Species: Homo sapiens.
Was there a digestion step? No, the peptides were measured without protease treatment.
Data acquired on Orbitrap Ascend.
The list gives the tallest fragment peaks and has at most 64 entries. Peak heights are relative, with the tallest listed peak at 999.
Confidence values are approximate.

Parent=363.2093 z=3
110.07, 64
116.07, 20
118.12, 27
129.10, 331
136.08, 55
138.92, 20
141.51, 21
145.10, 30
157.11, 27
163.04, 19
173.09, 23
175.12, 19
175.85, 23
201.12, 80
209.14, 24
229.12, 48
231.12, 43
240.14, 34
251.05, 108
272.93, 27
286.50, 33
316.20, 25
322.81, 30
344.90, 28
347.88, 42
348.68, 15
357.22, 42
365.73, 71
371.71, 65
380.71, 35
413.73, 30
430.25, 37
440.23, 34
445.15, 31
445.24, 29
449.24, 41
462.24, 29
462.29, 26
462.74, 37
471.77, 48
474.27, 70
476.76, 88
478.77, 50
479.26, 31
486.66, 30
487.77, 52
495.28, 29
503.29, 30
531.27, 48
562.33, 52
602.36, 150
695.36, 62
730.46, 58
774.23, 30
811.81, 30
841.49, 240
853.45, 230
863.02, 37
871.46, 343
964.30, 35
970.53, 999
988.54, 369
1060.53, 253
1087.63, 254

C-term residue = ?
The residue is valine (V).

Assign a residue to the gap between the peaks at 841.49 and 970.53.
The spacing of 129.04 matches glutamate (E), whose residue mass is 129.04.

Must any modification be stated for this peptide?
No, there is none to report.

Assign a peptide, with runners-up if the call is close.
VEEKKRAEV (confident, 99%)

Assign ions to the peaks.
b8 at 970.53 | y8 at 988.54 | b7 at 841.49 | y5 at 602.36 | b8-H2O++ at 476.76 | a2 at 201.12 | y6++ at 365.73 | y4 at 474.27 | y6 at 730.46 | b2 at 229.12 | y6-NH3++ at 357.22 | y7++ at 430.25

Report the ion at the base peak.
m/z 970.53, ion b8, the first 8 residues (VEEKKRAE), charge 1+.

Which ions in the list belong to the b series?
b2, b7 and b8.

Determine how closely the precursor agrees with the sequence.
m/z calculated: 363.2084. Resulting error: +2.5 ppm.